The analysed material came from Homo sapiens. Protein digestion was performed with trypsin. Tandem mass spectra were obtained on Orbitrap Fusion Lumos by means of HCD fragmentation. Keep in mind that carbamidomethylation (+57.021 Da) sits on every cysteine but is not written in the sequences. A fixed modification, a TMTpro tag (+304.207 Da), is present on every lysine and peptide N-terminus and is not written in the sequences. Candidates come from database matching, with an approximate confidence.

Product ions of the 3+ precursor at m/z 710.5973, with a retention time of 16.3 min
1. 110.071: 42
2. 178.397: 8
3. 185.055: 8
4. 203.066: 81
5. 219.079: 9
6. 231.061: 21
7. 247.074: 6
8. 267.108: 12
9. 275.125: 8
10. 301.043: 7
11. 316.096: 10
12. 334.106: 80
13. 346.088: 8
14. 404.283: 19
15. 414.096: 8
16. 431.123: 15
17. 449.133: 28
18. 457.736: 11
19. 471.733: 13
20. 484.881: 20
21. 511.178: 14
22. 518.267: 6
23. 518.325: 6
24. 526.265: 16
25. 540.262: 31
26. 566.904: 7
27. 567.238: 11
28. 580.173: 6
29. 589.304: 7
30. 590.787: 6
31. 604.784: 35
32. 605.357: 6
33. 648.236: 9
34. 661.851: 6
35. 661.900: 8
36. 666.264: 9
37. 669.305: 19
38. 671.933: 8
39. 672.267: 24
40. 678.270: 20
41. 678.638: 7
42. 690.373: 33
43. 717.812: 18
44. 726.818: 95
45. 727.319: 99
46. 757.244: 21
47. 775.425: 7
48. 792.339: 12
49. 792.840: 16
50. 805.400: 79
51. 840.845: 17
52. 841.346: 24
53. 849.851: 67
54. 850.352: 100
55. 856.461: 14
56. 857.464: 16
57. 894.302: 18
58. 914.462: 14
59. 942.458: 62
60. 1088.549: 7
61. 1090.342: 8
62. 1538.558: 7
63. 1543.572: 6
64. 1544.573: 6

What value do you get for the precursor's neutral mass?
The calculation (m/z − 1.00728) × 3 returns 2128.770 Da.

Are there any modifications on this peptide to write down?
Yes. Modification(s): phosphorylation on S14.

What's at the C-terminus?
D, aspartate.

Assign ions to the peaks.
301.04 y2 +S(+79.97)D, 404.28 b1 +V, 518.33 b2 +N, 690.37 b4 +GD, 805.40 b5 +D, 942.46 b6 +H, 471.73 b6++, 540.26 b7++ +H, 604.78 b8++ +E, 669.31 b9++ +E, 726.82 b10++ +D, 792.34 b11++ +M, 849.85 b12++ +D, 203.07 y2-H3PO4, 334.11 y3-H3PO4, 449.13 y4-H3PO4, 580.17 y5-H3PO4, 1090.34 y9-H3PO4, 717.81 b10-H2O++, 840.85 b12-H2O++, 841.35 b12-NH3++, 914.46 a6, 219.08 DM-CO internal, 231.06 DD internal, 247.07 DM internal, 267.11 HE internal, 275.13 HH internal, 511.18 HEED internal, 110.07 immonium H, 727.32 b10++ iso1, 792.84 b11++ iso1, 850.35 b12++ iso1

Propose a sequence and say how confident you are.
VNGDDHHEEDMDMS(+79.97)D
Match confidence: confident, 99%